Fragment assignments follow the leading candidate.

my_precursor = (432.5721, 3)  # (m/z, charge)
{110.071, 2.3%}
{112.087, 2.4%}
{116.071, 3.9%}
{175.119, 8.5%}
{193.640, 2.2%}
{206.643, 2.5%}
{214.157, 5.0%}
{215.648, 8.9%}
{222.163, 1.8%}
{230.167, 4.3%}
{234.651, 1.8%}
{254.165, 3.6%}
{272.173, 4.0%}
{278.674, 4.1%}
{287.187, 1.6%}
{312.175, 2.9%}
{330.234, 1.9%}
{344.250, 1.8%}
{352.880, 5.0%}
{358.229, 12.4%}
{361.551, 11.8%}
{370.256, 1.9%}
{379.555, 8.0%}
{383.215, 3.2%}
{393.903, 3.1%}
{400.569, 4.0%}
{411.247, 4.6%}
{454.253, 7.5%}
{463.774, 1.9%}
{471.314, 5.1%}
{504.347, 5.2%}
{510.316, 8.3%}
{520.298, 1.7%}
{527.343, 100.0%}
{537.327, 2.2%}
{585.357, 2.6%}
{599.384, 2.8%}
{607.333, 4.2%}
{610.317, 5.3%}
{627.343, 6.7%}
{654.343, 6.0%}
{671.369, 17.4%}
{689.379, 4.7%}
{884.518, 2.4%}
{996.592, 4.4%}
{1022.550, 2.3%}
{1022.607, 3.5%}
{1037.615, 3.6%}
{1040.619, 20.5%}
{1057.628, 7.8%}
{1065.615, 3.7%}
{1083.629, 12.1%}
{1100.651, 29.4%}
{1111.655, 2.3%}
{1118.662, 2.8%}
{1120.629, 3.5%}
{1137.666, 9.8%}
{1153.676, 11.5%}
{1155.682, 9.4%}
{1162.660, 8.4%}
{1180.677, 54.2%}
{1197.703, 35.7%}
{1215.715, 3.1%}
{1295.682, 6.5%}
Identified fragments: 175.119 y1; 312.175 y2; 383.215 y3; 454.253 y4; 358.229 b1; 471.314 b2; 585.357 b3; 330.234 a1; 110.071 immonium H; 112.087 immonium R-NH3
Peptide call: (+229.16)-QINQEAAHR
Assignment confidence: 90%
Not ruled out: none
Modified residues: a TMT 6/10/11-plex tag on the N-terminus; Elemental formula: C51[13C]4H91N18[15N]O17; Calculated monoisotopic mass: 1294.6945 Da; Precursor error: -0.0 ppm; Backbone bonds with an ion: 7 of 8; Species: Homo sapiens; Measured neutral mass: 1294.694 Da

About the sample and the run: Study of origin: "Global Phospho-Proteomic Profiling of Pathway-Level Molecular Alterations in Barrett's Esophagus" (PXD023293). The sample originates from Homo sapiens. Sample conditions: material: esophageal biopsy; multiplexed: Barrett's esophagus, paired adjacent normal and non-Barrett's control biopsies. Protease for the digest: trypsin. The measurements were made on Q Exactive HF-X. The peak lists were processed by MaxQuant, which moves fragments of known charge to their 1+ m/z.